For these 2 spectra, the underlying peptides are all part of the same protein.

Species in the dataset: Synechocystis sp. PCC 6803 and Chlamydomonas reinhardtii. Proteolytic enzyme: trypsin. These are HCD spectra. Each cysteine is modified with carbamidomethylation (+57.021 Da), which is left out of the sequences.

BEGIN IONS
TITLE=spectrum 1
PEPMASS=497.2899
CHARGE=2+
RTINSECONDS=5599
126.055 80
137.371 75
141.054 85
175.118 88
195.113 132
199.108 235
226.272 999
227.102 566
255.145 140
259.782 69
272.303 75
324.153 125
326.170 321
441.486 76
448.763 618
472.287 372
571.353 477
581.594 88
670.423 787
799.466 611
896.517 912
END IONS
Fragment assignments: 175.118 -> y1+ +R, 472.287 -> y4+ +TVP, 571.353 -> y5+ +V, 670.423 -> y6+ +V, 799.466 -> y7+ +E, 896.517 -> y8+ +P, 448.763 -> y8++, 195.113 -> b2+ +PP, 324.153 -> b3+ +E, 255.145 -> y2-NH3+, 199.108 -> internal PE-CO, 227.102 -> internal PE, 326.170 -> internal PEV
ID: PPEVVTVPR (99%)

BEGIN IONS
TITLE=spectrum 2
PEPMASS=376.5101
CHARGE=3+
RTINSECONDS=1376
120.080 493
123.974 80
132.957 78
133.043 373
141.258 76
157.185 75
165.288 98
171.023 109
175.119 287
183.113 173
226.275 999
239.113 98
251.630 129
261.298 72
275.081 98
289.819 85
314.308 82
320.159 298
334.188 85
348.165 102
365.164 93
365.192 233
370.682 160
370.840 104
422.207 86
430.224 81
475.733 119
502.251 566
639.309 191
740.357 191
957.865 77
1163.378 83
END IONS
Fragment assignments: 175.119 -> y1+ +R, 365.192 -> y2+ +W(kyn), 502.251 -> y3+ +H, 251.630 -> y3++, 639.309 -> y4+ +H, 320.159 -> y4++, 740.357 -> y5+ +T, 370.682 -> y5++, 275.081 -> b2+ +CN, 348.165 -> y2-NH3+, 475.733 -> y7-NH3++, 133.043 -> a1+, 239.113 -> internal TH
ID: CNLTHHW(kyn)R (90%)

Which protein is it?
glutamate--tRNA ligase (CHLRE_11g467547v5, A8JF35, Chlamydomonas reinhardtii).

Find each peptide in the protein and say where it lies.
CNLTHHWR (395-402), PPEVVTVPR (568-576).

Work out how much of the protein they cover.
The protein has 763 residues and they cover 17 of them (2%).